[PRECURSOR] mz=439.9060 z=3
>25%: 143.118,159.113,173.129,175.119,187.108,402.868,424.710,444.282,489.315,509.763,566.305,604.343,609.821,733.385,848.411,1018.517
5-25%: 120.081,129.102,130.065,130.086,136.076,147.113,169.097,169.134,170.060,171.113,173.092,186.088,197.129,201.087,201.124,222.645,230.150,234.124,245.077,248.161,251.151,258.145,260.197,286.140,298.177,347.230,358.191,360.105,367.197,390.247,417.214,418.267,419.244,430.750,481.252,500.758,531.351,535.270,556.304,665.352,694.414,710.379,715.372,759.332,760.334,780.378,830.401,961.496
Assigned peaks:
175.119 → y1
390.247 → y3
489.315 → y4
604.343 → y5
733.385 → y6
367.197 → y6^2+
848.411 → y7
424.710 → y7^2+
961.496 → y8
481.252 → y8^2+
1018.517 → y9
509.763 → y9^2+
566.305 → y10^2+
609.821 → y11^2+
187.108 → b2
715.372 → y6-H2O
358.191 → y6-H2O^2+
830.401 → y7-H2O
500.758 → y9-H2O^2+
169.097 → b2-H2O
159.113 → a2
143.118 → internal LG-CO
171.113 → internal LG
173.129 → internal SL-CO
201.124 → internal SL
245.077 → internal DE
258.145 → internal SLG
286.140 → internal GLD
360.105 → internal DED
Top candidate: VSLGLDEDVSKR (prob. 99%)
Modifications: none
Molecular formula: C55H96N16O21
Monoisotopic mass: 1316.6936 Da
Precursor mass error: +2.0 ppm
Bonds covered: 10 of 11
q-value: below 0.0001
Residues whose order the peaks leave open: S10-K11

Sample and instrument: Species sampled: Cricetulus griseus. Recorded for this sample: strain: CHO-K1GS (non-antibody producing); material: cell pellet; medium: CD FortiCHO with 4 mM L-glutamine; treatment: cycloheximide before harvest; dose: 100 µg/ml for 5 min; time: 96 h (exponential phase). Protein cleavage by trypsin. Instrument: Orbitrap Eclipse; fragmentation: HCD.